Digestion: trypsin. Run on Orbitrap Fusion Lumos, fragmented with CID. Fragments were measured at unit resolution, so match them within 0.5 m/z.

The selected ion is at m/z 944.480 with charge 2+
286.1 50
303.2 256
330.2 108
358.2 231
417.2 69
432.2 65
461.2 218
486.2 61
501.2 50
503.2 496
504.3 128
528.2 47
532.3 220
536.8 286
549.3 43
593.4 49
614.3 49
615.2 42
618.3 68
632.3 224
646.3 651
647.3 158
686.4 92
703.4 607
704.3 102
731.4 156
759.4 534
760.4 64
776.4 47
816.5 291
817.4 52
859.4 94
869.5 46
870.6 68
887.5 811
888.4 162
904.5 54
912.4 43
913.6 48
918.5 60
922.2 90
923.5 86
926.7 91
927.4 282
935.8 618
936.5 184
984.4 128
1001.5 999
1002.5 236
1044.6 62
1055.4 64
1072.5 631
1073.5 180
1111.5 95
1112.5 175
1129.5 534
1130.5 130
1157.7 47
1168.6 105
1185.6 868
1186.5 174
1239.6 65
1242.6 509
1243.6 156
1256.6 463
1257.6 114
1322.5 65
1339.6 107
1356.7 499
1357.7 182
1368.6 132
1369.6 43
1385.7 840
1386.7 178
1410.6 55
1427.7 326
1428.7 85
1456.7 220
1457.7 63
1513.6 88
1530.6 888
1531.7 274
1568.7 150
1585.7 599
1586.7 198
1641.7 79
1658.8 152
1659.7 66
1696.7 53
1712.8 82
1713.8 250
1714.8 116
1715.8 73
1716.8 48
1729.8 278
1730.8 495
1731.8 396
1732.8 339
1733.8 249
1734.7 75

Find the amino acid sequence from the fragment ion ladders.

Charge 2+ and m/z 944.480 put the neutral mass of the precursor at 1886.945 Da.

Take water plus a proton (19.018) as the start and read the y series from the C-terminus:
y2 303.2: +284.2 = maybe F + H, or H + M(+15.99), or Q + R; order not shown
y3 432.2: +129.0 = E
y4 503.2: +71.0 = A
y5 632.3: +129.1 = E
y6 703.4: +71.1 = A
y7 816.5: +113.1 = L/I
y9 1001.5: +185.0 = maybe A + N, or G + Q; order not shown
y10 1129.5: +128.0 = Q
y11 1242.6: +113.1 = L/I
y12 1356.7: +114.1 = N
y13 1427.7: +71.0 = A
y14 1530.6: +102.9 = C
Step from the final y ion to the whole peptide (MH+): 357.4 = Q with the terminal +229.16

b ladder from the N-terminus, baseline proton = 1.007:
b1 358.2: +357.2 = Q with the terminal +229.16
b2 461.2: +103.0 = C
b3 532.3: +71.1 = A
b4 646.3: +114.0 = N
b5 759.4: +113.1 = L/I
b(n) 1072.5: +313.1 = a stretch that the mass alone does not identify
b(n) 1185.6: +113.1 = L/I
b(n) 1256.6: +71.0 = A
b(n) 1385.7: +129.1 = E
b(n) 1456.7: +71.0 = A
b(n) 1585.7: +129.0 = E
b(n) 1713.8: +128.1 = Q
Gap between the last b ion and the whole peptide (MH+, less water): 156.1 = R

The steps fix [TMT6plex]-QCANLQ[185.0]LAEAEQR, where a mass stands for residues that they leave open. Read L as L or I.

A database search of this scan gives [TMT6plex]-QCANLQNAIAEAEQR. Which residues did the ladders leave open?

185.0 = NA (calculated 185.080)
Whole peptide: calculated 1886.947 Da, measured 1886.945.

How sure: 0.99
Matched peaks: y9 (1001.5); y14 (1530.6); b9 (1185.6); b11 (1385.7); y8 or b6 (887.5); b4 (646.3); b8 (1072.5); precursor-H2O(2+) (935.8); y6 (703.4); b13 (1585.7); b5 (759.4); y10 (1129.5); y11 (1242.6); y12 (1356.7); y4 (503.2); b10 (1256.6); y13 (1427.7); y7 (816.5); y14 M+1 (1531.7); y2 (303.2); b14 (1713.8); y9 M+1 (1002.5); b1 (358.2); y5 (632.3); b3 (532.3); b12 (1456.7); b2 (461.2); b13 M+1 (1586.7); y12 M+1 (1357.7); b8 M+1 (1073.5); b11 M+1 (1386.7); y10-NH3 (1112.5); b9 M+1 (1186.5); b4 M+1 (647.3); y11 M+1 (1243.6); a5 (731.4); b13-NH3 (1568.7); b11-NH3 (1368.6); y10 M+1 (1130.5); b7-NH3 or y9-NH3 (984.4); b14 M+1 (1714.8); b10 M+1 (1257.6); a1 (330.2); y12-NH3 (1339.6); b9-NH3 (1168.6); y6 M+1 (704.3); y10-H2O (1111.5); a6 (859.4); y6-NH3 (686.4); y14-NH3 (1513.6); y13 M+1 (1428.7); a4 (618.3); b10-NH3 (1239.6); y3 (432.2); b8-NH3 (1055.4); b5 M+1 (760.4); b12 M+1 (1457.7); a8 (1044.6); y4-NH3 (486.2); y13-NH3 (1410.6); b14-NH3 (1696.7); y7 M+1 (817.4); y2-NH3 (286.1); y9(2+) (501.2); y5-H2O (614.3); a9 (1157.7); b11-NH3 M+1 (1369.6)